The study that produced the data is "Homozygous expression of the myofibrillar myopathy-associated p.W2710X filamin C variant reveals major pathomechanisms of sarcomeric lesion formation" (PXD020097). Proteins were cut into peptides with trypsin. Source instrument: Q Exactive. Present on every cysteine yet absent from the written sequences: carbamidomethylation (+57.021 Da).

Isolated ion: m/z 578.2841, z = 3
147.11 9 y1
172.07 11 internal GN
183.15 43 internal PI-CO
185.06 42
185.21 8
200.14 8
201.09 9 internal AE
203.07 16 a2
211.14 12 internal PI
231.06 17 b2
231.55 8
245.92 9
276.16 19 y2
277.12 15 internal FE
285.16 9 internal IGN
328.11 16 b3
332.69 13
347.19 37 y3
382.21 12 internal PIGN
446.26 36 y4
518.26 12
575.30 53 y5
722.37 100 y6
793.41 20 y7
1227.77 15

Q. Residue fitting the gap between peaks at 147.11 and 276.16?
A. Gap 129.05: glutamate (E), residue mass 129.04.

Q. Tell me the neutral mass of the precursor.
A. It comes to 1731.830 Da, via (m/z − 1.00728) × 3.

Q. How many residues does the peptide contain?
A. The peptide has 16 residues.

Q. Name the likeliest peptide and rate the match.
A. DDPIGNLNTAFEVAEK, confident, 99%

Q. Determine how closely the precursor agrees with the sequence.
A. The mass error is -0.6 ppm, as the calculated m/z is 578.2845.

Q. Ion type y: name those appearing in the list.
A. y1, y2, y3, y4, y5, y6 and y7.

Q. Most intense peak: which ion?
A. At m/z 722.37: y6, corresponding to the last 6 residues (FEVAEK), charge 1+.

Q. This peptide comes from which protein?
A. Alpha-actinin-3 (Actn3, O88990), residues 212 to 227.